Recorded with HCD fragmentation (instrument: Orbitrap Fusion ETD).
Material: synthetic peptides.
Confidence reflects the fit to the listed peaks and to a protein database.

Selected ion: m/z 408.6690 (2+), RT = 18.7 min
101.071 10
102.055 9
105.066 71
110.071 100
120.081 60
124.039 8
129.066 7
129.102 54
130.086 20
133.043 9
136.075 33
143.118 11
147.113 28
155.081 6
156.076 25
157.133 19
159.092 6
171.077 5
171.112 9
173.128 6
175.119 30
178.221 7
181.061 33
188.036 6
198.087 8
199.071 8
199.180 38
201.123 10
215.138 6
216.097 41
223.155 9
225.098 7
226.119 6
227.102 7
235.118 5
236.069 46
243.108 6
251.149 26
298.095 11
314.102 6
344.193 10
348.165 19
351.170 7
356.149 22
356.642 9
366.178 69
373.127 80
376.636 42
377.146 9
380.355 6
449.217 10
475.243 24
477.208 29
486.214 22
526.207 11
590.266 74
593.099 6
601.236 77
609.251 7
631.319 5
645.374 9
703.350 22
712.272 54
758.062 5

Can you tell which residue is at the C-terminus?
Glycine (G)

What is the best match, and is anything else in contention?
SQDLHC(cam)G
Certainty: 99%
Other contenders: nothing close

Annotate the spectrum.
m/z 101.071: imm. Q
m/z 110.071: imm. H
m/z 133.043: imm. C(cam)
m/z 198.087: b2-H2O
m/z 199.071: b2-NH3
m/z 216.097: b2
m/z 236.069: y2
m/z 314.102: b3-NH3
m/z 356.149: y6-H2O++
m/z 356.642: y6-NH3++
m/z 366.178: int DLH
m/z 373.127: y3
m/z 486.214: y4
m/z 526.207: int DLHC(cam)
m/z 601.236: y5
m/z 712.272: y6-NH3

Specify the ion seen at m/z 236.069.
You are looking at y2 at m/z 236.069, which corresponds to the last 2 residues (CG), charge 1+.